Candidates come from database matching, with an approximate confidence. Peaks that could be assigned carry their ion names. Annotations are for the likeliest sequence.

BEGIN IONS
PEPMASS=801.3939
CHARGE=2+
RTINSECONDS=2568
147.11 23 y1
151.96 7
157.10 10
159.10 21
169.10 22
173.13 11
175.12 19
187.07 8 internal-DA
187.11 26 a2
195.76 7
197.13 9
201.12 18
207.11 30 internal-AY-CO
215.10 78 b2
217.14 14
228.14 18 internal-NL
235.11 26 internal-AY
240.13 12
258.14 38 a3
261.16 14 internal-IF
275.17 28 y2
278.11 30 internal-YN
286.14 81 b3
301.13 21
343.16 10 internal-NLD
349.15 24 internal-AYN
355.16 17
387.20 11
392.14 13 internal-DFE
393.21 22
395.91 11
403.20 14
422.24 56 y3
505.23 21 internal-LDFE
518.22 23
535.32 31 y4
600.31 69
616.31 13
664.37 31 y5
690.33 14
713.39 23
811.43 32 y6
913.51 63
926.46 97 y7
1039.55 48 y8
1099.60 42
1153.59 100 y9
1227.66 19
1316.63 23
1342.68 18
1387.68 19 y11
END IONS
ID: VDAYNLDFEIFQK
Certainty: 0.99
Theoretical neutral mass: 1600.7773 Da | Precursor mass error: -2.5 ppm | Matched intensity: 62% | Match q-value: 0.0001 | Neutral mass: 1600.773 Da | Order taken from the database: V1-D2

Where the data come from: The sample originates from Arabidopsis thaliana. Sample conditions: strain: PSB-D; material: cell suspension culture. Protease used: trypsin. Mass spectrometer: Q Exactive.